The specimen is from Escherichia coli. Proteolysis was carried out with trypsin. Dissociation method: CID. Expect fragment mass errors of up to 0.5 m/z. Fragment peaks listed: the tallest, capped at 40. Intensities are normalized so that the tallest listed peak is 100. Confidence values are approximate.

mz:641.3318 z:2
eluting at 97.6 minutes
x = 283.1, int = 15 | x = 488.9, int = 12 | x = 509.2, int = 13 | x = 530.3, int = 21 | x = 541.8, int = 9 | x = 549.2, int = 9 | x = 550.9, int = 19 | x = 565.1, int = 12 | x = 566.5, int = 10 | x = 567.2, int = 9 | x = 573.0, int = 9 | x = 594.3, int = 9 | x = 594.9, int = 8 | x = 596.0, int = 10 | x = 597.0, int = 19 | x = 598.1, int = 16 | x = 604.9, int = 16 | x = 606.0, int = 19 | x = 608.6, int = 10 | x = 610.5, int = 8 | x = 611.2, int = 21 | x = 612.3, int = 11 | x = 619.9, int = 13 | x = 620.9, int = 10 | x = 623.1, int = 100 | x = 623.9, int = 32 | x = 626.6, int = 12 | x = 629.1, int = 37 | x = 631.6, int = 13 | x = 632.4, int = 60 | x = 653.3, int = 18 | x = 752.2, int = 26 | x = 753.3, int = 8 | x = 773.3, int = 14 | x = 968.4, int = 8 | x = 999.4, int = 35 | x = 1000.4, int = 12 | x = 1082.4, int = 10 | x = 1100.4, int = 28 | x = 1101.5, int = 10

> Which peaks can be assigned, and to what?
283.1	y2
509.2	y4
653.3	y6
752.2	y7
968.4	y9
530.3	b5
629.1	b6
773.3	b8
999.4	b10
1100.4	b11
611.2	b6-H2O
1082.4	b11-H2O
632.4	precursor-H2O 2+
612.3	b6-H2O isotope
753.3	y7 isotope
1000.4	b10 isotope
1101.5	b11 isotope

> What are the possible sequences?
ELASEVGSLLTY (prob. 99%)

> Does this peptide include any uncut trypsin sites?
It has none.